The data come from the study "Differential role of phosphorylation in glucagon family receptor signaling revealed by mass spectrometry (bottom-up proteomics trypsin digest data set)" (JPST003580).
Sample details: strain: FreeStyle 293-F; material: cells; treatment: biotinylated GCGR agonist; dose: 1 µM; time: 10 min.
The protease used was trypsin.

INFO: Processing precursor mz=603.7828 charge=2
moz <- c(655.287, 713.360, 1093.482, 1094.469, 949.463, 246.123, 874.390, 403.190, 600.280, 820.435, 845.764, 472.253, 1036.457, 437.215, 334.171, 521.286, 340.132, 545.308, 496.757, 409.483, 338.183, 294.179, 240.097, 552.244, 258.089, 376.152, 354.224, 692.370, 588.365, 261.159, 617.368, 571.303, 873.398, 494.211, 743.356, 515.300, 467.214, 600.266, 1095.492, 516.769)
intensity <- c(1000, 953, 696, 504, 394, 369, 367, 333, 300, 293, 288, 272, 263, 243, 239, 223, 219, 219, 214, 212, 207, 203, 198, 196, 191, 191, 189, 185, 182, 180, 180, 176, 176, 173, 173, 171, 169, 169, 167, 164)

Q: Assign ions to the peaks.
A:
437.215 → y3 +FDR
600.280 → y4 +Y
713.360 → y5 +I
873.398 → y6 +C[Carbamidomethyl]
1036.457 → y7 +Y
1093.482 → y8 +G
334.171 → b3 +IGY
494.211 → b4 +C[Carbamidomethyl]

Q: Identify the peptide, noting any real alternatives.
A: IGYC[Carbamidomethyl]IYFDR
Match probability: 99%

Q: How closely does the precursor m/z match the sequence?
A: From the calculated m/z, 603.7842, an error of -2.4 ppm follows.

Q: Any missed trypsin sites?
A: No.